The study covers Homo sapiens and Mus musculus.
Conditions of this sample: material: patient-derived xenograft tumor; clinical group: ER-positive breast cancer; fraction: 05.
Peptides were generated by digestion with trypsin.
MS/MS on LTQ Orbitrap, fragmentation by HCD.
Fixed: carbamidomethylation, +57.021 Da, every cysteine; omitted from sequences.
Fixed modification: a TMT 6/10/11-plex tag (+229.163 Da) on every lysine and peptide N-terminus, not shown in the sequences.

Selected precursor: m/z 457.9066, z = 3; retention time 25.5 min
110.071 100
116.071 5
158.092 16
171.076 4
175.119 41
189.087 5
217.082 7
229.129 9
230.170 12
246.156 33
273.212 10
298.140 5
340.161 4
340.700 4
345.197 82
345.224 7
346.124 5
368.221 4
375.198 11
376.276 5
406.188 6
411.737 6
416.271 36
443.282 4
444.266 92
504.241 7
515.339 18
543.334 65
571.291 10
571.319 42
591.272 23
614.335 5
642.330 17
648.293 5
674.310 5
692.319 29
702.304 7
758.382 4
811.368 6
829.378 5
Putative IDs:
* DVVHTSEEAR, 0.99
Mods: only the fixed ones
Molecular formula: C54[13C]4H95N16[15N]O21
Calculated monoisotopic mass: 1370.6993 Da
Explained intensity: 81%
Backbone bonds with an ion: 9 of 9
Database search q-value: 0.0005
Order not shown by the fragments: none
Assignments: Imm-H = 110.071; b(2) = 444.266; b(1) = 345.197; b(3) = 543.334; y(1) = 175.119; a(2) = 416.271; y(2) = 246.156; y(6) = 692.319; y(5) = 591.272; a(3) = 515.339; y(1)-NH3 = 158.092; intact tag = 230.170; y(3) = 375.198; y(2)-NH3 = 229.129; SE internal = 217.082; y(4) = 504.241; y(7)-H2O = 811.368; y(7)-H2O^2 = 406.188; y(6)-H2O = 674.310; TS internal = 189.087; SEE internal = 346.124; y(7) = 829.378; b(4)^2 = 340.700; TS-H2O internal = 171.076